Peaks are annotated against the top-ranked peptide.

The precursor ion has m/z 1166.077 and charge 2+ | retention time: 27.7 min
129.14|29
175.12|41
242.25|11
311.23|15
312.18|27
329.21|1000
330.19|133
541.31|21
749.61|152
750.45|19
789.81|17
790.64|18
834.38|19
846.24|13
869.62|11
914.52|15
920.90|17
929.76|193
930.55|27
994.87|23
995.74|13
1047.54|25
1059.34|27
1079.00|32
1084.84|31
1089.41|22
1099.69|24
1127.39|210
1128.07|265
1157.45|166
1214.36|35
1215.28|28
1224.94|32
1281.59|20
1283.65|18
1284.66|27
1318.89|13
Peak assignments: y(1) at 175.12, y(3) at 329.21, y(5) at 541.31, y(13)^2 at 749.61, y(17)^2 at 929.76, y(20)^2 at 1059.34, b(9) at 834.38, b(21)^2 at 1079.00, y(3)-H2O at 311.23, y(3)-NH3 at 312.18
Putative peptide: TLGSDSTGDTSEKELLRPDPGR, probability 0.90
Modified residues: none
Chemical formula: C95H159N29O39
Monoisotopic mass: 2330.1350 Da
Bonds covered: 6 of 21
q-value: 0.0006
Stretches of unproven order: T1-L2, G3-D5, S6-D9, T10-R17, P18-D19, P20-G21

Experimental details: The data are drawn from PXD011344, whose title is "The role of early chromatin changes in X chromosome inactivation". The sample under study is from Mus musculus. Experimental condition: strain: TX1072 female embryonic stem cell line or derived clone; material: embryonic stem cell nuclear extract; extract: anti-FLAG immunoprecipitation, on-bead digest. Protein cleavage by trypsin. Setup: Orbitrap Fusion, HCD. Fragment masses are of low resolution, good to about 0.5 m/z.